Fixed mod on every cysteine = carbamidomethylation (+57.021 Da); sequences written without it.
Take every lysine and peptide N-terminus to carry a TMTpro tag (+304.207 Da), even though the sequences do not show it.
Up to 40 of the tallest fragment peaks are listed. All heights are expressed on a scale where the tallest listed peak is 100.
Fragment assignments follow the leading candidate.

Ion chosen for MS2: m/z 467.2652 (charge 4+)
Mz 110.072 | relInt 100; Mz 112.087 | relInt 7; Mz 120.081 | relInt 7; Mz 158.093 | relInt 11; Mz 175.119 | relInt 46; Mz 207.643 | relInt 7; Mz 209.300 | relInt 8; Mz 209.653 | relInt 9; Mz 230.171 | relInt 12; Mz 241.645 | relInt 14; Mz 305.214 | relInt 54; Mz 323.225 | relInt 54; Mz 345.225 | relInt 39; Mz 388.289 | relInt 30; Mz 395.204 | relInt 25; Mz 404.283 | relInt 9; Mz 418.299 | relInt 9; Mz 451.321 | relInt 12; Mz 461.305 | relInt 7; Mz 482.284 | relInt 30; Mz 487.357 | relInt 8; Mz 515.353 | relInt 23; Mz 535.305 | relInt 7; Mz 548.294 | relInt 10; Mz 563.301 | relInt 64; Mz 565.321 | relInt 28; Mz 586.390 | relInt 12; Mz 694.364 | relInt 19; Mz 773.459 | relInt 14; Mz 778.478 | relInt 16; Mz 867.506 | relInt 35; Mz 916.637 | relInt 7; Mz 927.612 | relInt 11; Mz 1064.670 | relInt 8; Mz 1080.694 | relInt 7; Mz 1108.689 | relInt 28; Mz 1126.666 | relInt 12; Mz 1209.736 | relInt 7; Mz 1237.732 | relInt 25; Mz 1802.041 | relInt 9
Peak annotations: imm. H 110.072 | imm. R-17 112.087 | y1-17 158.093 | y1 175.119 | y4^2 241.645 | whole tag 305.214 | y3 345.225 | y4 482.284 | a2 535.305 | b2 563.301 | y5-64 565.321 | y6-64 694.364 | a4 1080.694 | b4 1108.689 | y7-64 1126.666 | a5 1209.736 | b5 1237.732
Peptide candidates:
1. EEIKEM(+15.99)HGLR (firm)
Modified residues: oxidation on M6 | Chemical formula: C68[13C]14H138N18[15N]4O24S | Calculated mass: 1865.0326 Da | Bonds covered: 6 of 9 | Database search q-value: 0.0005

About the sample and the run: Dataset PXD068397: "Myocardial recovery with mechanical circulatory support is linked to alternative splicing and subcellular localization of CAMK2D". The origin of the sample is Homo sapiens. The proteins were cleaved with trypsin. The spectra were recorded on Q Exactive HF-X. Where isotope peaks gave a fragment's charge, it was converted to its singly charged m/z.